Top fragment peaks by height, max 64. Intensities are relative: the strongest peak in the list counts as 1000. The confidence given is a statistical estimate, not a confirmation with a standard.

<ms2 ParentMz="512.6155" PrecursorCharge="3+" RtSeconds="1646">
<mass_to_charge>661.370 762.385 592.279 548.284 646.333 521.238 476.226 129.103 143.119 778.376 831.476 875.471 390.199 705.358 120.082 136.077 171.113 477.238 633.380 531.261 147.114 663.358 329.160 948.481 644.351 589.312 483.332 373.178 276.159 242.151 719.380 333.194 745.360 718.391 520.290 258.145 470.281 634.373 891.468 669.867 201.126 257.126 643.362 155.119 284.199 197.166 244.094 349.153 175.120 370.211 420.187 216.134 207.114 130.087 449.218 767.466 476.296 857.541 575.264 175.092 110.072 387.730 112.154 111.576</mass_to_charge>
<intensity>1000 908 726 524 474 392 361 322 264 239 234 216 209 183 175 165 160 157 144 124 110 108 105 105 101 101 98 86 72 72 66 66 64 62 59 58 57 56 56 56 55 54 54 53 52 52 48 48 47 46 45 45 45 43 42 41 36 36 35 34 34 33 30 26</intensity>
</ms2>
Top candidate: KYNAAIIGLAMNEK (0.99)
Modifications: none | Monoisotopic mass: 1534.8177 Da | Error: +4.5 ppm | Explained intensity: 68% | Backbone bonds with an ion: 9 of 13 | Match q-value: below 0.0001 | Observed mass: 1534.825 Da | Order taken from the database: K1-A5
Peaks accounted for: 147.114: y1, 276.159: y2, 390.199: y3, 521.238: y4, 592.279: y5, 705.358: y6, 762.385: y7, 875.471: y8, 548.284: b5, 661.370: b6, 387.730: b7^2+, 831.476: b8, 129.103: y1-18, 130.087: y1-17, 258.145: y2-18, 373.178: y3-17, 745.360: y7-17, 531.261: b5-17, 643.362: b6-18, 644.351: b6-17, 520.290: a5, 143.119: int. IG-28, 171.113: int. IG, 242.151: int. GLA, 244.094: int. NE, 257.126: int. NAA, 284.199: int. IIG, 349.153: int. YNA, 370.211: int. NAAI, 420.187: int. YNAA, 136.077: imm. Y

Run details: Mid-exponential cells pelleted, sonicated, reduced (DTT), urea-denatured, acrylamide-alkylated, protein aggregation capture on magnetic beads, on-bead trypsin digestion, C8 cleanup; label-free nLC-MS/MS on Orbitrap Exploris 480. Recorded for this sample: material: cells; genotype: wild type; treatment: electron donor: methanol; dose: 20 mM; medium: sulfate basal medium with cobalt and vitamin B12; time: mid-exponential phase. Protease: trypsin. Which instrument and fragmentation? Orbitrap Exploris 480 and HCD.